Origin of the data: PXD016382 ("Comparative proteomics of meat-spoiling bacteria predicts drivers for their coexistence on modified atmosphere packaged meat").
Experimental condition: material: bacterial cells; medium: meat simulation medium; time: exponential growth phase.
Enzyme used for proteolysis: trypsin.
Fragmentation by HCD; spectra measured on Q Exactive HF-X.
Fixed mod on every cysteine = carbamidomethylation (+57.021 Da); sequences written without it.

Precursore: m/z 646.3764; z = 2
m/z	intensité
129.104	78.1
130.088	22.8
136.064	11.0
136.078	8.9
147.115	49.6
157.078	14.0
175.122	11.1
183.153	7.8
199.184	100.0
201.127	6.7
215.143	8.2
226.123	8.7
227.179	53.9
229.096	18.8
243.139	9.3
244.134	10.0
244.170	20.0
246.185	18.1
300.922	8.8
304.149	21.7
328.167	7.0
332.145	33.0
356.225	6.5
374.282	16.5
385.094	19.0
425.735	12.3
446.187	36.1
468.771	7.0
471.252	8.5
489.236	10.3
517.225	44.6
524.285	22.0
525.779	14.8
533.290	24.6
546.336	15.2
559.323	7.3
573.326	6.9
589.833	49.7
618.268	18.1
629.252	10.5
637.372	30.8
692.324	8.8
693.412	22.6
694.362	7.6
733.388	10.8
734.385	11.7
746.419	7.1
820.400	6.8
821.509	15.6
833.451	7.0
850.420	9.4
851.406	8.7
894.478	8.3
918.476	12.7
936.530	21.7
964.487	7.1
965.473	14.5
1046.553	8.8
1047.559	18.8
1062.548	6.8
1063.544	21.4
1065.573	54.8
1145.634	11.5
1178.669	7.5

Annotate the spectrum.
m/z 147.115: y1 +K
m/z 246.185: y2 +V
m/z 374.282: y3 +K
m/z 546.336: y5 +GD
m/z 936.530: y8 +DKF
m/z 468.771: y8^2+
m/z 1065.573: y9 +E
m/z 533.290: y9^2+
m/z 1178.669: y10 +L
m/z 589.833: y10^2+
m/z 227.179: b2 +IL
m/z 356.225: b3 +E
m/z 471.252: b4 +D
m/z 746.419: b6 +KF
m/z 918.476: b8 +GD
m/z 1145.634: b10 +KV
m/z 573.326: b10^2+
m/z 129.104: y1-18
m/z 130.088: y1-17
m/z 1047.559: y9-18
m/z 524.285: y9-18^2+
m/z 199.184: a2
m/z 637.372: precursor-18^2+
m/z 215.143: int(LE-28)
m/z 243.139: int(LE)
m/z 244.134: int(DK)

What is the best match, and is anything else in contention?
#1 ILEDKFGDKVK, 0.99